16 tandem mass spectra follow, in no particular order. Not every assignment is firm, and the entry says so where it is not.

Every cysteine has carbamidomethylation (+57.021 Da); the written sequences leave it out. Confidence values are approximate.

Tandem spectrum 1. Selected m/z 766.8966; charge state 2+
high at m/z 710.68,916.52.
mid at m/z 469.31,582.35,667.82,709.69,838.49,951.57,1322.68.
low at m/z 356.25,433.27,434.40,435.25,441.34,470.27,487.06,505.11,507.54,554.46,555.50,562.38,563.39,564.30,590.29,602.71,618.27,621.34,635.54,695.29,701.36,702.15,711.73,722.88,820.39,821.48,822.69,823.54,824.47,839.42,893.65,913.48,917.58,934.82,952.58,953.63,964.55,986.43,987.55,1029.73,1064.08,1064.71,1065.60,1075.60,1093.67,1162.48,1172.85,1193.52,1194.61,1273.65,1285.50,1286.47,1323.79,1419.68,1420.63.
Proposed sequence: IPEELLQ[Deamidated]FEGQTK (0.70); else IPEELLQFEGQ[Deamidated]TK (0.30)
Protein match: DNA topoisomerase 4 subunit B (parE, Q59192)
Peak labels (top candidate): 433.27 (y4) | 441.34 (a4) | 469.31 (b4) | 470.27 (b4 13C) | 554.46 (a5) | 562.38 (y5) | 582.35 (b5) | 710.68 (y12^2) | 820.39 (y7-18) | 821.48 (y7-17) | 824.47 (b7) | 838.49 (y7) | 839.42 (y7 13C) | 951.57 (y8) | 952.58 (y8 13C) | 1064.71 (y9) | 1065.60 (y9 13C) | 1322.68 (y11) | 1323.79 (y11 13C) | 1419.68 (y12) | 1420.63 (y12 13C)

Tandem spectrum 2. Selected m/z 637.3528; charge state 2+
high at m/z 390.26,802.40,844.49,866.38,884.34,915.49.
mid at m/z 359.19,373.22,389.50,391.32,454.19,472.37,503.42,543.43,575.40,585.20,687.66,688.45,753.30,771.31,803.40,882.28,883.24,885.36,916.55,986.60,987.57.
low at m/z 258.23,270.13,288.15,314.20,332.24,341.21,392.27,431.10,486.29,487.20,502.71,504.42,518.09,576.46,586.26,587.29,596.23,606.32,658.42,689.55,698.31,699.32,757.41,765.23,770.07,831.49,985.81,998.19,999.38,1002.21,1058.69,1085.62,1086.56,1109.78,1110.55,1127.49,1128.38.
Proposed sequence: TSVAIDAILNQ[Deamidated]K (0.80); else TSVAIDAILN[Deamidated]QK (0.15)
Protein match: ATP synthase subunit alpha (atpA, P37808)
Peak labels (top candidate): 258.23 (y2-18) | 270.13 (b3-18) | 288.15 (b3) | 341.21 (b4-18) | 359.19 (b4) | 373.22 (y3-17) | 390.26 (y3) | 391.32 (y3 13C) | 454.19 (b5-18) | 472.37 (b5) | 486.29 (y4-17) | 503.42 (y4) | 504.42 (y4 13C) | 543.43 (y10^2) | 587.29 (b6) | 658.42 (b7) | 687.66 (y6) | 771.31 (b8) | 802.40 (y7) | 803.40 (y7 13C) | 884.34 (b9) | 885.36 (b9 13C) | 915.49 (y8) | 916.55 (y8 13C) | 986.60 (y9) | 987.57 (y9 13C) | 1085.62 (y10) | 1109.78 (b11-18) | 1110.55 (b11-17) | 1127.49 (b11)

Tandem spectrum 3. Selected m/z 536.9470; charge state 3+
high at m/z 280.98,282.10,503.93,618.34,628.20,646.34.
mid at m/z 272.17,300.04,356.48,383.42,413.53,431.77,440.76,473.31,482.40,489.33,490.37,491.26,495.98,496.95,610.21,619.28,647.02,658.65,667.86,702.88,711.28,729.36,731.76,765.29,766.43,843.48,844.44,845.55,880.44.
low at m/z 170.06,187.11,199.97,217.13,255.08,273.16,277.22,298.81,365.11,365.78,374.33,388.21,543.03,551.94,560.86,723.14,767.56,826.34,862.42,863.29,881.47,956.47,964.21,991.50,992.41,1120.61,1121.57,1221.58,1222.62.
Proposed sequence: WLGGTLTN[Deamidated]FETIQK (0.95)
Modifications: deamidation on N8; Precursor error: -0.2 ppm; Cleavages seen: 9 of 13; Protein match: Small ribosomal subunit protein uS2 (rpsB, P21464)
Peak labels: 272.17 (a2) | 282.10 (b2-18) | 300.04 (b2) | 365.11 (b7^2) | 383.42 (y6^2) | 388.21 (y3) | 431.77 (y7-18^2) | 440.76 (y7^2) | 482.40 (y8-18^2) | 489.33 (y4) | 491.26 (y8^2) | 551.94 (b10-18^2) | 560.86 (b10^2) | 618.34 (y5) | 619.28 (y5 13C) | 628.20 (b6) | 667.86 (b12^2) | 702.88 (y13-18^2) | 723.14 (b13-18^2) | 729.36 (b7) | 731.76 (b13^2) | 765.29 (y6) | 826.34 (b8-18) | 844.44 (b8) | 845.55 (b8 13C) | 862.42 (y7-18) | 863.29 (y7-18 13C) | 880.44 (y7) | 881.47 (y7 13C) | 991.50 (b9) | 992.41 (b9 13C) | 1120.61 (b10) | 1121.57 (b10 13C) | 1221.58 (b11) | 1222.62 (b11 13C)

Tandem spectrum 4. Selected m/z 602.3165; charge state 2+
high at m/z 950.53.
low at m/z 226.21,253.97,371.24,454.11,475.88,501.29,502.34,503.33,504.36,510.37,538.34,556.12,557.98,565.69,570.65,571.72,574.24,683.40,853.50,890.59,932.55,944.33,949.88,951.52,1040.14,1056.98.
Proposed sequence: [Delta:H(2)C(2)]-NLPSYVDELK (0.35)
Peak labels: 226.21 (a2) | 253.97 (b2) | 475.88 (y8^2) | 504.36 (y4) | 683.40 (b6-17) | 853.50 (y7) | 932.55 (y8-18) | 950.53 (y8) | 951.52 (y8 13C)

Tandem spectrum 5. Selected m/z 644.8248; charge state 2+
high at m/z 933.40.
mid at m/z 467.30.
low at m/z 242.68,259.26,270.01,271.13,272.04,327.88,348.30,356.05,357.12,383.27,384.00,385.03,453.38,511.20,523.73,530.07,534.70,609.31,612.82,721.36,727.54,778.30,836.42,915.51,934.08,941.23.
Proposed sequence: [Formyl]-DVLPDPIYNSK (0.85)
Modifications: formylation on the N-terminus; Precursor error: +0.3 ppm; Cleavages seen: 5 of 10; Protein match: Small ribosomal subunit protein uS7 (rpsG, P21469)
Peak labels: 356.05 (b3) | 357.12 (b3 13C) | 453.38 (b4) | 467.30 (y8^2) | 511.20 (y4) | 523.73 (y9^2) | 721.36 (y6) | 778.30 (b7) | 933.40 (y8)

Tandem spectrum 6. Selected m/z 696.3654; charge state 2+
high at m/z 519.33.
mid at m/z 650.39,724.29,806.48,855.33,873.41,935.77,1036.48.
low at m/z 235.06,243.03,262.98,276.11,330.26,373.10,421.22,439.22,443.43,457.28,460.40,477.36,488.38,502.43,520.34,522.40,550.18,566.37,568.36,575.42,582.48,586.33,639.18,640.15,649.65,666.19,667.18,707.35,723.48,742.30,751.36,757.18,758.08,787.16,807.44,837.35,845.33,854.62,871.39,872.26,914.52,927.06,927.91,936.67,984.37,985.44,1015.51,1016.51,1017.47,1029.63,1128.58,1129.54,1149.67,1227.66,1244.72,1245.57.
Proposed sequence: ELLTQ[Deamidated]VGMPFQK (0.99)
Modifications: deamidation on Q5; Precursor error: -0.3 ppm; Cleavages seen: 8 of 11; Protein match: Large ribosomal subunit protein uL5 (rplE, P12877)
Peak labels: 243.03 (b2) | 439.22 (b4-18) | 457.28 (b4) | 519.33 (y4) | 520.34 (y4 13C) | 568.36 (b5-18) | 575.42 (y10^2) | 586.33 (b5) | 650.39 (y5) | 707.35 (y6) | 724.29 (b7-18) | 742.30 (b7) | 806.48 (y7) | 807.44 (y7 13C) | 855.33 (b8-18) | 873.41 (b8) | 1036.48 (y9) | 1149.67 (y10) | 1227.66 (b11-18) | 1244.72 (y11-18) | 1245.57 (b11)

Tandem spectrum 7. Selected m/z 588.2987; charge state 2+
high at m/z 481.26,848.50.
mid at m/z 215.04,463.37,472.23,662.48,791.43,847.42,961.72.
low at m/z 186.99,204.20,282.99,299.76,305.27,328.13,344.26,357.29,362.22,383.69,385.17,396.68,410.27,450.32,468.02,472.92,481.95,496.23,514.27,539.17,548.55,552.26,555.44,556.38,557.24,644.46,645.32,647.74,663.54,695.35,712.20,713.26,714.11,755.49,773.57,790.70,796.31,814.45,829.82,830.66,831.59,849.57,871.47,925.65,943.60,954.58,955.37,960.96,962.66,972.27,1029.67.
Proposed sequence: DVIGQ[Deamidated]AQTGTGK (0.98)
Modifications: deamidation on Q5; Precursor error: -0.1 ppm; Cleavages seen: 8 of 11; Protein match: DEAD-box ATP-dependent RNA helicase CshA (cshA, P96614)
Peak labels: 186.99 (a2 or y2-17) | 204.20 (y2) | 215.04 (b2) | 305.27 (y3) | 328.13 (b3) | 344.26 (y4-18) | 362.22 (y4) | 385.17 (b4) | 463.37 (y5) | 472.23 (y10-18^2) | 481.26 (y10^2) | 496.23 (b5-18) | 514.27 (b5) | 644.46 (y7-18) | 662.48 (y7) | 663.54 (y7 13C) | 713.26 (b7) | 714.11 (b7 13C) | 791.43 (y8) | 814.45 (b8) | 848.50 (y9) | 849.57 (y9 13C) | 871.47 (b9) | 943.60 (y10-18) | 954.58 (b10-18) | 961.72 (y10) | 962.66 (y10 13C) | 972.27 (b10)

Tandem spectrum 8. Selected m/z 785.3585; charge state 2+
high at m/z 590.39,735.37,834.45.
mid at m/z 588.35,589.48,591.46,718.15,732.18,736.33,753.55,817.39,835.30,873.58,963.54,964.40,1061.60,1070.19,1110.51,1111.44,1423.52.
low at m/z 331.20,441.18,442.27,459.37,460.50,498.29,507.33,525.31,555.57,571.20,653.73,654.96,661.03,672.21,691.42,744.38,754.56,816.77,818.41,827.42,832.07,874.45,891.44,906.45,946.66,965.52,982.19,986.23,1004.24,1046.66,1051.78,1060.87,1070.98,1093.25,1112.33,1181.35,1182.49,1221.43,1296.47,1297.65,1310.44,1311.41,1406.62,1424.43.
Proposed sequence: TGN[Deamidated]DAM[Oxidation]EVFEQALK (0.90)
Modifications: deamidation on N3 and oxidation on M6; Precursor error: -0.2 ppm; Cleavages seen: 10 of 13; Protein match: Small ribosomal subunit protein uS7 (rpsG, P21469)
Peak labels: 331.20 (y3) | 441.18 (y4-18) | 442.27 (y4-17 or b5-18) | 459.37 (y4) | 460.50 (y4 13C) | 571.20 (y5-17) | 588.35 (y5) | 718.15 (b7-18) | 735.37 (y6) | 736.33 (y6 13C) | 817.39 (y7-17 or b8-18) | 834.45 (y7) | 963.54 (y8) | 1110.51 (y9) | 1111.44 (b10) | 1112.33 (b10 13C) | 1221.43 (b11-18) | 1296.47 (y11) | 1297.65 (y11 13C) | 1310.44 (b12) | 1311.41 (b12 13C) | 1406.62 (b13-17) | 1423.52 (b13) | 1424.43 (b13 13C)

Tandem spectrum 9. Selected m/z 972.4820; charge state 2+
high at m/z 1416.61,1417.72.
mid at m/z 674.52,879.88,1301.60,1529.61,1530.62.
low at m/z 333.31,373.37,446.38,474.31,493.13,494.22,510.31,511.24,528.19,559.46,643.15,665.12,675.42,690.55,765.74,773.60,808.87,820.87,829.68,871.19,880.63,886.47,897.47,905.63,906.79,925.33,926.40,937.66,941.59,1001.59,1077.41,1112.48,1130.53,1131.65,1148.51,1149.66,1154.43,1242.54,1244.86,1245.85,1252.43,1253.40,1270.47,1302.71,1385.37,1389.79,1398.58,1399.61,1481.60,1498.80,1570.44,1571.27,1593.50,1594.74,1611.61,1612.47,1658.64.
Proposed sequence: GQTQIN[Deamidated]GNEDIVDLLGEK (0.98)
Modifications: deamidation on N6; Precursor error: +0.6 ppm; Cleavages seen: 13 of 17; Protein match: Methyl-accepting chemotaxis protein TlpC (tlpC, P39209)
Peak labels: 333.31 (y3) | 446.38 (y4) | 510.31 (b5-18) | 511.24 (b5-17) | 528.19 (b5) | 559.46 (y5) | 643.15 (b6) | 674.52 (y6) | 675.42 (y6 13C) | 765.74 (y14^2) | 773.60 (y7) | 829.68 (y15^2) | 871.19 (y16-18^2) | 879.88 (y16^2) | 886.47 (y8) | 925.33 (b9-18) | 1001.59 (y9) | 1112.48 (y10-18) | 1130.53 (y10) | 1131.65 (y10 13C) | 1154.43 (b11-17) | 1242.54 (a12) | 1252.43 (b12-18) | 1253.40 (b12-17) | 1270.47 (b12) | 1301.60 (y12) | 1302.71 (y12 13C) | 1398.58 (y13-18) | 1399.61 (y13-17) | 1416.61 (y13) | 1417.72 (y13 13C) | 1481.60 (b14-17) | 1498.80 (b14) | 1529.61 (y14) | 1530.62 (y14 13C) | 1594.74 (b15-17) | 1611.61 (b15)

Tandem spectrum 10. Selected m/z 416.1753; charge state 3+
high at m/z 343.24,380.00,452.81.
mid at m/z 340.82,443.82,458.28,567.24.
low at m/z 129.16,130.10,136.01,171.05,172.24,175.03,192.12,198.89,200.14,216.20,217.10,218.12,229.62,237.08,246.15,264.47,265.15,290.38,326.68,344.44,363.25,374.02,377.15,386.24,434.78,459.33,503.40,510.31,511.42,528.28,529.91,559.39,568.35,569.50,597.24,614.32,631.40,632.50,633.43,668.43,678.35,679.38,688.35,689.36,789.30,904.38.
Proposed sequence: STHSDCTDPAR (0.99)
Modifications: only the fixed ones; Precursor error: -0.3 ppm; Cleavages seen: 6 of 10; Protein match: DNA-binding transcriptional activator AdeR (adeR, P71073)
Peak labels: 175.03 (y1) | 246.15 (y2) | 343.24 (y3) | 386.24 (b7-18^2) | 443.82 (b8-18^2) | 452.81 (b8^2) | 458.28 (y4) | 459.33 (y4 13C) | 510.31 (b5-18) | 511.42 (b5-18 13C) | 528.28 (b5) | 559.39 (y5) | 688.35 (b6) | 689.36 (b6 13C) | 789.30 (b7) | 904.38 (b8)

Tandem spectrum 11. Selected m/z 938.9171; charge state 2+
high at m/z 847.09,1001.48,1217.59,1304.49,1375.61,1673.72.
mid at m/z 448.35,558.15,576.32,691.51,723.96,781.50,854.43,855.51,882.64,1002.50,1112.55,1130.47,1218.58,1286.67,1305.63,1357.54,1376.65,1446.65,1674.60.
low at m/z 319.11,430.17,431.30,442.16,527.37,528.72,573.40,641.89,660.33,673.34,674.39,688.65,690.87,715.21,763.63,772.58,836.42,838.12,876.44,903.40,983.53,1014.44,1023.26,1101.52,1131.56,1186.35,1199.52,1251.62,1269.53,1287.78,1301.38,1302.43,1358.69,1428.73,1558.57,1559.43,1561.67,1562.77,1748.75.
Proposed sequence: LAMDAASSEFYN[Deamidated]KEDGK (0.99)
Modifications: deamidation on N12; Precursor error: -0.0 ppm; Cleavages seen: 15 of 16; Protein match: Enolase (eno, P37869)
Peak labels: 319.11 (y3) | 430.17 (y4-18) | 448.35 (y4) | 573.40 (b6) | 576.32 (y5) | 660.33 (b7) | 673.34 (y6-18) | 674.39 (y6-17) | 688.65 (y12^2) | 691.51 (y6) | 723.96 (y13^2) | 772.58 (y14-18^2) | 781.50 (y14^2) | 836.42 (y7-18) | 847.09 (y15^2) | 854.43 (y7) | 855.51 (y7 13C) | 876.44 (b9) | 882.64 (y16^2) | 983.53 (y8-18) | 1001.48 (y8) | 1002.50 (y8 13C) | 1112.55 (y9-18) | 1130.47 (y9) | 1131.56 (y9 13C) | 1199.52 (y10-18) | 1217.59 (y10) | 1218.58 (y10 13C) | 1286.67 (y11-18) | 1287.78 (y11-18 13C) | 1304.49 (y11) | 1305.63 (y11 13C) | 1357.54 (y12-18) | 1375.61 (y12) | 1376.65 (y12 13C) | 1428.73 (y13-18) | 1446.65 (y13) | 1558.57 (b14) | 1559.43 (b14 13C) | 1561.67 (y14) | 1562.77 (y14 13C) | 1673.72 (b15) | 1674.60 (b15 13C)

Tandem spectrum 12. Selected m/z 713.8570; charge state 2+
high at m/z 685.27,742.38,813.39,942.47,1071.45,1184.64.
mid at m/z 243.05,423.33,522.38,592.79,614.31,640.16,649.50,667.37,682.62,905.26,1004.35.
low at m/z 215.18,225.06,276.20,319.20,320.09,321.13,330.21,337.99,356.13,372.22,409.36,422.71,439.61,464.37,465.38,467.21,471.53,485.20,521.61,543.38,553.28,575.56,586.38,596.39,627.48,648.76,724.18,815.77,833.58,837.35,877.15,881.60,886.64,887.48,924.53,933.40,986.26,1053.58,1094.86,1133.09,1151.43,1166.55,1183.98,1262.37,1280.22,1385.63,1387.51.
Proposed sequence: [Acetyl]-TVLEEAGYVFEK (0.55)
Peak labels: 215.18 (a2) | 225.06 (b2-18) | 243.05 (b2) | 276.20 (y2) | 337.99 (b3-18) | 356.13 (b3) | 423.33 (y3) | 467.21 (b4-18) | 485.20 (b4) | 522.38 (y4) | 586.38 (a5) | 592.79 (y10^2) | 596.39 (b5-18) | 614.31 (b5) | 667.37 (b6-18 or y5-18) | 685.27 (y5 or b6) | 724.18 (b7-18 or y6-18) | 742.38 (y6) | 813.39 (y7) | 887.48 (b8-18) | 905.26 (b8) | 924.53 (y8-18) | 942.47 (y8) | 986.26 (b9-18) | 1004.35 (b9) | 1053.58 (y9-18) | 1071.45 (y9) | 1151.43 (b10) | 1166.55 (y10-18) | 1184.64 (y10)

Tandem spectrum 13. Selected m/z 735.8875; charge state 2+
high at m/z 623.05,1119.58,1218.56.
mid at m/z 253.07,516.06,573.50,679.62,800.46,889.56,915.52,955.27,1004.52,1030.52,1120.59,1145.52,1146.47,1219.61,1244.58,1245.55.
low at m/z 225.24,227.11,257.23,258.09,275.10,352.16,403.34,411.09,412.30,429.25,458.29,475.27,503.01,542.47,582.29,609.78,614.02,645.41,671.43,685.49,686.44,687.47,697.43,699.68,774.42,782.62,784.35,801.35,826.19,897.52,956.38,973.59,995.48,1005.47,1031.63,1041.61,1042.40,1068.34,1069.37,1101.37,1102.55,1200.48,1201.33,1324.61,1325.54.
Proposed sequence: [Delta:H(2)C(2)]-ILVDDDEELKQK (0.60)
Peak labels: 225.24 (a2) | 253.07 (b2) | 257.23 (y2-18) | 275.10 (y2) | 352.16 (b3) | 403.34 (y3) | 503.01 (y8^2) | 516.06 (y4) | 582.29 (b5) | 609.78 (y10^2) | 645.41 (y5) | 697.43 (b6) | 774.42 (y6) | 826.19 (b7) | 889.56 (y7) | 955.27 (b8) | 956.38 (b8 13C) | 1004.52 (y8) | 1005.47 (y8 13C) | 1068.34 (b9) | 1069.37 (b9 13C) | 1101.37 (y9-18) | 1119.58 (y9) | 1120.59 (y9 13C) | 1200.48 (y10-18) | 1201.33 (y10-18 13C) | 1218.56 (y10) | 1219.61 (y10 13C) | 1324.61 (b11) | 1325.54 (b11 13C)

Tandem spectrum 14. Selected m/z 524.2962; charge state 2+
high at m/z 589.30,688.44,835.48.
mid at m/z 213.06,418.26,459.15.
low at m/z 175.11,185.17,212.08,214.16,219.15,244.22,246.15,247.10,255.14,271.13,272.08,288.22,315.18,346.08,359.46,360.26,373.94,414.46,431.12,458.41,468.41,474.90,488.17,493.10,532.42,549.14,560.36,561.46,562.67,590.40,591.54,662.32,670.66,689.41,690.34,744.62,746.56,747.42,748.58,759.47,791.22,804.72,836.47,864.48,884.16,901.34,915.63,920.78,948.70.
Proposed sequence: VLFVGGDNVK (0.99)
Modifications: none; Precursor error: +1.7 ppm; Cleavages seen: 6 of 9; Protein match: Large ribosomal subunit protein bL21 (rplU, P26908)
Peak labels: 185.17 (a2) | 213.06 (b2) | 360.26 (y3 or b3) | 418.26 (y8^2) | 431.12 (a4) | 459.15 (b4) | 474.90 (y9^2) | 532.42 (y5) | 589.30 (y6) | 590.40 (y6 13C) | 688.44 (y7) | 689.41 (y7 13C) | 835.48 (y8) | 836.47 (y8 13C) | 901.34 (b9)

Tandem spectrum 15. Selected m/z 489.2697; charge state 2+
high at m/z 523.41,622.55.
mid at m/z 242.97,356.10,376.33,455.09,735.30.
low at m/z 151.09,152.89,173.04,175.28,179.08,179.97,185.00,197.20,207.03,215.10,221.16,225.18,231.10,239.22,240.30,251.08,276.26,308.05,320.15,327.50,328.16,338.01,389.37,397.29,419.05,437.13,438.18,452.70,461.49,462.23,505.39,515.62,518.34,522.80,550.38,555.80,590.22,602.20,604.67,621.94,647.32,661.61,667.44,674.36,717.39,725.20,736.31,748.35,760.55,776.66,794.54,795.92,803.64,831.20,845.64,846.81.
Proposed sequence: [Acetyl]-EALVFTQK (0.65)
Peak labels: 215.10 (a2) | 242.97 (b2) | 328.16 (a3) | 338.01 (b3-18) | 356.10 (b3) | 376.33 (y3) | 437.13 (b4-18) | 455.09 (b4) | 523.41 (y4) | 602.20 (b5) | 622.55 (y5) | 717.39 (y6-18) | 735.30 (y6) | 736.31 (y6 13C)

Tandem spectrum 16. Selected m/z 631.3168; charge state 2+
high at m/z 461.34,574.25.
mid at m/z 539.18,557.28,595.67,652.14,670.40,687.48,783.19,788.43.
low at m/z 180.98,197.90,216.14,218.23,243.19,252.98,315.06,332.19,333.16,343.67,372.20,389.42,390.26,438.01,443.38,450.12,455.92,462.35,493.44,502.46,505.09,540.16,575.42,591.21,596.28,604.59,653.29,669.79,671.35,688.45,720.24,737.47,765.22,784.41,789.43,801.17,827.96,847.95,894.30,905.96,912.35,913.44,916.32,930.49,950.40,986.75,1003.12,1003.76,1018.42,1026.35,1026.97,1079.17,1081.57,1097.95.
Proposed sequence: Q[Deamidated]ESQTLIENAK (0.98)
Modifications: deamidation on Q1; Precursor error: -0.6 ppm; Cleavages seen: 7 of 10; Protein match: ATP synthase subunit b (atpF, P37814)
Peak labels: 218.23 (y2) | 332.19 (y3) | 443.38 (y4-18) | 461.34 (y4) | 462.35 (y4 13C) | 493.44 (y9-18^2) | 502.46 (y9^2) | 557.28 (b5-18 or y5-17) | 574.25 (y5) | 670.40 (b6-18 or y6-17) | 687.48 (y6) | 788.43 (y7) | 789.43 (y7 13C) | 912.35 (b8-18) | 930.49 (b8) | 1003.76 (y9)

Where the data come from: Sample: Bacillus subtilis subsp. subtilis str. 168. The peptides come from proteins digested with trypsin. Instrument = Q Exactive Plus. MS2 resolution: low (0.5 m/z tolerance).